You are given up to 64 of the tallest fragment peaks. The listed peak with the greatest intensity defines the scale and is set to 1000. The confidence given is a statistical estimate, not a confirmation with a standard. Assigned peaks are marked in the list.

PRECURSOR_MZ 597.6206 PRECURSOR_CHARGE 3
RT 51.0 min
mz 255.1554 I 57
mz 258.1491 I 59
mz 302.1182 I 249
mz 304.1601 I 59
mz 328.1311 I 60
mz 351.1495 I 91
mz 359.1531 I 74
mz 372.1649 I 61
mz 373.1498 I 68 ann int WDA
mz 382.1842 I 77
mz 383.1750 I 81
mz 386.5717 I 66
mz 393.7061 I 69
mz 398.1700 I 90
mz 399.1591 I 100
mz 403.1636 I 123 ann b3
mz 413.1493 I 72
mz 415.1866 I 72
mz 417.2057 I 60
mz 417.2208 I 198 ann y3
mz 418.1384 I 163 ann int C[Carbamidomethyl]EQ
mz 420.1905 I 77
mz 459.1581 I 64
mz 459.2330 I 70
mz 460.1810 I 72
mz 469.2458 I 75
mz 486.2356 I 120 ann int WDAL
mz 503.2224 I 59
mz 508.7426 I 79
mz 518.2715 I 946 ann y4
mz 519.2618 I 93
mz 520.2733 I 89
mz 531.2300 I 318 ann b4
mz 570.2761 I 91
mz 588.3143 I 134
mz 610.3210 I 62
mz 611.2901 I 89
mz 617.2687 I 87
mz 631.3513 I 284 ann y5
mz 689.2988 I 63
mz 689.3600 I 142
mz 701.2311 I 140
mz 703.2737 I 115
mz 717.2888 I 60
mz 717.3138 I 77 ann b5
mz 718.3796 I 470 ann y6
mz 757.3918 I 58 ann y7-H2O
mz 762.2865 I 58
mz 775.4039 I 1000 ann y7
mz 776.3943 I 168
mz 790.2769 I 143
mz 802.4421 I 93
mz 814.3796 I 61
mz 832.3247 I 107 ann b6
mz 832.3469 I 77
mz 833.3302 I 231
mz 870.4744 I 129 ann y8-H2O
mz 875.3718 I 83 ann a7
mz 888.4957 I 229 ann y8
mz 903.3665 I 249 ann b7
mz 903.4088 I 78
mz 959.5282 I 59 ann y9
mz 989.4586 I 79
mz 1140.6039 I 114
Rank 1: IC[Carbamidomethyl]EQWDALGSLTQNR
Est. probability: 99%
Mods: carbamidomethylation on C2 | Elemental formula: C75H119N23O26S | Theoretical neutral mass: 1789.8417 Da | Bonds covered: 10 of 14

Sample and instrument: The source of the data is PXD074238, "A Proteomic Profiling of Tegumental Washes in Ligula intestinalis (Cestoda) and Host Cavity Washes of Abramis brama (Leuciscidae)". Sample details: extract: PBS wash with protease inhibitors. Enzymatic digestion was performed using trypsin. Acquisition was done on timsTOF Pro.